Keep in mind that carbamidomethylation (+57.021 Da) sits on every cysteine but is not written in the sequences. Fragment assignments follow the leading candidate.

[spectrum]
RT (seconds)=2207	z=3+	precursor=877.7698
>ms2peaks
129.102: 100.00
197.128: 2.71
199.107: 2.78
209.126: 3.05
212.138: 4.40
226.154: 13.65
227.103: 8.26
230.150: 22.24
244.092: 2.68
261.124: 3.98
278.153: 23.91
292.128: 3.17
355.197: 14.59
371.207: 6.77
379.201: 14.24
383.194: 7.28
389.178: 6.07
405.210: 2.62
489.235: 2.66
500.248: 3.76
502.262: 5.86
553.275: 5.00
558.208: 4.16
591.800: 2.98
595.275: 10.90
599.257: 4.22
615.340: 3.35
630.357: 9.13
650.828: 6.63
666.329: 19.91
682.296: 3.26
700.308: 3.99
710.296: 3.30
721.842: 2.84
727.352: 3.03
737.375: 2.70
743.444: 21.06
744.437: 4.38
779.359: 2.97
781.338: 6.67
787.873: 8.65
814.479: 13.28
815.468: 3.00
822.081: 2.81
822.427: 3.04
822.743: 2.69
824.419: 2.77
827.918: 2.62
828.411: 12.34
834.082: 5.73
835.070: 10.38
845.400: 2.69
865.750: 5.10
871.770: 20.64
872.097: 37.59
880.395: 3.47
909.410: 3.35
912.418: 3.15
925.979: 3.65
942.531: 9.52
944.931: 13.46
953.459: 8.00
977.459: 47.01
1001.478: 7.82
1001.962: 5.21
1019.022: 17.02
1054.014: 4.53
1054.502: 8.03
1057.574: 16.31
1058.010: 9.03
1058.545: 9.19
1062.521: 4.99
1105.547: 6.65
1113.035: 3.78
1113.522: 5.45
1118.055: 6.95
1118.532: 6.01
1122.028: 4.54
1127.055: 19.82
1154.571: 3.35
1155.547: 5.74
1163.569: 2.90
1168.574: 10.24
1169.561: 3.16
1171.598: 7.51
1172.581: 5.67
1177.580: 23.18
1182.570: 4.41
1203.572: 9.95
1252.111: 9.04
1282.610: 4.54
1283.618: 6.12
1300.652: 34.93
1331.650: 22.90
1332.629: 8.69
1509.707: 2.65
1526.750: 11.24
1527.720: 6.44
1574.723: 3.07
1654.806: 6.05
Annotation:
278.153  y2 +KM
379.201  y3 +T
595.275  y5 +SE
710.296  y6 +D
781.338  y7 +A
880.395  y8 +V
977.459  y9 +P
489.235  y9 2+
1105.547  y10 +K
553.275  y10 2+
1331.650  y12 +PE
666.329  y12 2+
1574.723  y14 +NE
787.873  y14 2+
845.400  y15 2+ +D
909.410  y16 2+ +Q
944.931  y17 2+ +A
1001.478  y18 2+ +I
1058.010  y19 2+ +L
1122.028  y20 2+ +Q
1203.572  y21 2+ +Y
1252.111  y22 2+ +P
835.070  y22 3+
226.154  b2 +KP
630.357  b5 +YQL
743.444  b6 +I
814.479  b7 +A
942.531  b8 +Q
1057.574  b9 +D
1171.598  b10 +N
1300.652  b11 +E
650.828  b11 2+
1526.750  b13 +PE
827.918  b14 2+ +K
925.979  b16 2+ +PV
1019.022  b18 2+ +AD
1062.521  b19 2+ +S
1127.055  b20 2+ +E
1177.580  b21 2+ +T
261.124  y2-NH3
721.842  y13-H2O 2+
779.359  y14-NH3 2+
1113.035  y20-H2O 2+
1113.522  y20-NH3 2+
209.126  b2-NH3
371.207  b3-H2O
500.248  b4-NH3
1154.571  b10-NH3
1283.618  b11-NH3
1509.707  b13-NH3
1054.014  b19-NH3 2+
1118.055  b20-H2O 2+
1118.532  b20-NH3 2+
1168.574  b21-H2O 2+
871.770  precursor-H2O 3+
872.097  precursor-NH3 3+
197.128  int PV
199.107  int EP-CO
212.138  int TK-H2O
227.103  int EP
230.150  int TK
244.092  int QD
292.128  int YQ
355.197  int PEK
383.194  int PVAD
389.178  int PYQ
405.210  int YQL
502.262  int PYQL
Match: KPYQLIAQDNEPEKPVADSETKM
Certainty: secure
Mods: none
Formula: C114H183N29O40S
Calculated mass: 2630.2898 Da
Explained intensity: 73%
Backbone bonds with an ion: 20 of 22
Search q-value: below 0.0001
Protein: Excitatory amino acid transporter 1 (Slc1a3, P56564)
Position in protein: 521-543
Precursor neutral mass: 2630.288 Da

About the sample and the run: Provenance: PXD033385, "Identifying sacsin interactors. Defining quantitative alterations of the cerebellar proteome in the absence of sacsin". Species listed for the study: Homo sapiens and Mus musculus. Conditions of this sample: strain: C57BL/6; material: cerebellum; genotype: Sacs knockout; extract: whole tissue lysate (8 M urea); method: Orbitrap Exploris 480. Peptides were generated by digestion with trypsin. MS2 fragmentation method: HCD.